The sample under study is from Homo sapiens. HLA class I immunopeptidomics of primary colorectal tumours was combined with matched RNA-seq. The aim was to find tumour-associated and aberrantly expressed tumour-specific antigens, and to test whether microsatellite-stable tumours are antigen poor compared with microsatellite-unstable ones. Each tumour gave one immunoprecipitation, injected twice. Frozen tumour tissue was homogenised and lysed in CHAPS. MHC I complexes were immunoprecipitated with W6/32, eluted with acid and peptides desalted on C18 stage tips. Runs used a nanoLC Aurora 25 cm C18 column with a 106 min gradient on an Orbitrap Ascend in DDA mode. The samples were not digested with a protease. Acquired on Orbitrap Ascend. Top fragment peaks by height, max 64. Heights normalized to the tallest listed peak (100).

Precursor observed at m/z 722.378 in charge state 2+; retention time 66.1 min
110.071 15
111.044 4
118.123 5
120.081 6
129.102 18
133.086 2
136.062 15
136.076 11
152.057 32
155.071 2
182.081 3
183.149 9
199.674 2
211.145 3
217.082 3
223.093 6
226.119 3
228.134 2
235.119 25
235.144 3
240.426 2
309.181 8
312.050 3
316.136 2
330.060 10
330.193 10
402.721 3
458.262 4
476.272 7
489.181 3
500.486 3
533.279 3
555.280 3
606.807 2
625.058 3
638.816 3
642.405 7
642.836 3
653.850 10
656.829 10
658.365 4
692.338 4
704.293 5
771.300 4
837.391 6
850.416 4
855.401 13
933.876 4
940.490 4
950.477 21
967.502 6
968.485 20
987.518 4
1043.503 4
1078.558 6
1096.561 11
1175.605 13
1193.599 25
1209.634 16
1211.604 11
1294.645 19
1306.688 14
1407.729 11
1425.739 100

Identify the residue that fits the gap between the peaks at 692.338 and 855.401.
Spacing 163.063 -> tyrosine (Y), residue mass 163.063.

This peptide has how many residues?
Residues: 12.

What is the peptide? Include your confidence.
HPISQEYLKDTL (0.99)

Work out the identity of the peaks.
110.071 = imm. H; 136.076 = imm. Y; 183.149 = int. PI-CO; 211.145 = int. PI; 217.082 = int. DT; 235.119 = b(2); 330.193 = b(3)-H2O; 458.262 = y(4)-H2O; 476.272 = y(4); 555.280 = int. PISQE; 653.850 = y(11)^2+; 656.829 = b(11)^2+; 692.338 = b(6); 837.391 = b(7)-H2O; 855.401 = b(7); 940.490 = a(8); 950.477 = b(8)-H2O; 968.485 = b(8); 1078.558 = b(9)-H2O; 1193.599 = b(10)-H2O; 1209.634 = y(10); 1211.604 = b(10); 1294.645 = b(11)-H2O; 1306.688 = y(11)

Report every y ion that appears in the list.
y4, y10 and y11.